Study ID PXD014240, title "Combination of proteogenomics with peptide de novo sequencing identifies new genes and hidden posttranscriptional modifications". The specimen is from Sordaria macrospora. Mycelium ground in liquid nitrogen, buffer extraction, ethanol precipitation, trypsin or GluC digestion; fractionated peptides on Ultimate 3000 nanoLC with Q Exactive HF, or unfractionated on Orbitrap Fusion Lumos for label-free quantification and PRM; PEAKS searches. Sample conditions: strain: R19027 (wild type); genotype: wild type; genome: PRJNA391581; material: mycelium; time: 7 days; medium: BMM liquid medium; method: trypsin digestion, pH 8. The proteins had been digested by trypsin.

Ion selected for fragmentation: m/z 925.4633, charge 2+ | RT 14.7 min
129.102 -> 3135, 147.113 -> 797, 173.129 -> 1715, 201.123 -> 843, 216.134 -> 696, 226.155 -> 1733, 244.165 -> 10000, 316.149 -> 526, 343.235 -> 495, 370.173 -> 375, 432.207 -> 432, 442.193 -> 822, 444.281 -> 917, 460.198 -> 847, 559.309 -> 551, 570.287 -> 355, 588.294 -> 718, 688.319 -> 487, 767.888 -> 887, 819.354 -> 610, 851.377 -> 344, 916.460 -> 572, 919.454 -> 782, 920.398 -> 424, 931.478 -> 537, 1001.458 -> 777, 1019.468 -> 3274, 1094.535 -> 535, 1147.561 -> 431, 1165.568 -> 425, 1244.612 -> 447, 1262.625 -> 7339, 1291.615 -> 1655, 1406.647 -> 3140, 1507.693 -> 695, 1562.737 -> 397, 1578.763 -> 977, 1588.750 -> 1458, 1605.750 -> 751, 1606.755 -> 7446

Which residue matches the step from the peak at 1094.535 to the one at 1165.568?
The gap amounts to 71.033; the matching residue is alanine (A) at residue mass 71.037.

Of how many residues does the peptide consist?
17 residues.

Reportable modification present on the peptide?
No modification to report.

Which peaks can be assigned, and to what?
* 147.113 = y1
* 244.165 = y2
* 343.235 = y3
* 444.281 = y4
* 559.309 = y5
* 931.478 = y8
* 1094.535 = y9
* 1165.568 = y10
* 1262.625 = y11
* 767.888 = y14 2+
* 201.123 = b2
* 316.149 = b3
* 460.198 = b5
* 588.294 = b6
* 919.454 = b9
* 1291.615 = b12
* 1406.647 = b13
* 1507.693 = b14
* 1606.755 = b15
* 129.102 = y1-H2O
* 226.155 = y2-H2O
* 1147.561 = y10-H2O
* 1244.612 = y11-H2O
* 442.193 = b5-H2O
* 570.287 = b6-H2O
* 1588.750 = b15-H2O
* 173.129 = a2
* 432.207 = a5
* 1578.763 = a15
* 916.460 = precursor-H2O 2+
* 216.134 = internal SK

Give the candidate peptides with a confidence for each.
SLDGSKPAYKEDDTVPK - 0.99